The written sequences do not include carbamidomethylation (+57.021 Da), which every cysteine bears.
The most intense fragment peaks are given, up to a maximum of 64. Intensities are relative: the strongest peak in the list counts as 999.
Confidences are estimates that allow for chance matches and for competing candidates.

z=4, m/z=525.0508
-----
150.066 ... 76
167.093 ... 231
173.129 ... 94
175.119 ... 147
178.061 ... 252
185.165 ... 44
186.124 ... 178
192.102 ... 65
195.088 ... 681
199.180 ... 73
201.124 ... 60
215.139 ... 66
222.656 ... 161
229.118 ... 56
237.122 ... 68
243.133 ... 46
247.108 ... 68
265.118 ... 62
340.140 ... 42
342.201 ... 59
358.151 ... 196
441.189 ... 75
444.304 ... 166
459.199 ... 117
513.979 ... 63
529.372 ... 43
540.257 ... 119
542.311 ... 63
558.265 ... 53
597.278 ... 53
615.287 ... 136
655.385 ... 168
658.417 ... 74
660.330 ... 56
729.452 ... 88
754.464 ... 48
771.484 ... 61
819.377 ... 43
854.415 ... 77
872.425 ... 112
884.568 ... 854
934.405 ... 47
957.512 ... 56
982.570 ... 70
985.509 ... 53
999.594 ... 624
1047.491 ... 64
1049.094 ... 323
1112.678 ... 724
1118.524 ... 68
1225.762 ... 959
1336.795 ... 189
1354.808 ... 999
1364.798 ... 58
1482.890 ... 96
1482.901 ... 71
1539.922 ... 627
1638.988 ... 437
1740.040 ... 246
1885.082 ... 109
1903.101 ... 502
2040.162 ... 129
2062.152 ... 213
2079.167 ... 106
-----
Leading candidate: GHYTVGKEIIDLVLDRIR (prob. 0.50); GHYTVGKELIDLVLDRIR (prob. 0.50)
Precursor neutral mass: 2096.174 Da
Interpreted peaks, taking the likeliest candidate: y1 at 175.119 | y3 at 444.304 | y3 2+ at 222.656 | y6 at 771.484 | y7 at 884.568 | y8 at 999.594 | y9 at 1112.678 | y10 at 1225.762 | y11 at 1354.808 | y12 at 1482.901 | y13 at 1539.922 | y13 3+ at 513.979 | y14 at 1638.988 | y15 at 1740.040 | y16 at 1903.101 | y17 at 2040.162 | b2 at 195.088 | b3 at 358.151 | b4 at 459.199 | b5 at 558.265 | b6 at 615.287 | b8 at 872.425 | b9 at 985.509 | y5-NH3 at 655.385 | y6-NH3 at 754.464 | y8-NH3 at 982.570 | y11-H2O at 1336.795 | y16-H2O at 1885.082 | b3-H2O at 340.140 | b4-H2O at 441.189 | b5-H2O at 540.257 | b6-H2O at 597.278 | b8-H2O at 854.415 | a2 at 167.093 | a9 at 957.512 | p 2+ at 1049.094 | int. TV-CO at 173.129 | int. GK at 186.124 | int. TV at 201.124 | int. EI-CO at 215.139 | int. ID at 229.118 | int. YT-CO at 237.122 | int. EI at 243.133 | int. YT-H2O at 247.108 | int. YT at 265.118 | int. IID at 342.201

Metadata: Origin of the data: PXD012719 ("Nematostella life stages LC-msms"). The sample is from Nematostella vectensis. Proteins were proteolysed with trypsin. The experiment used Q Exactive as its mass spectrometer. Peaks come from MaxQuant's processed lists, in which most multiply charged fragments are given as 1+.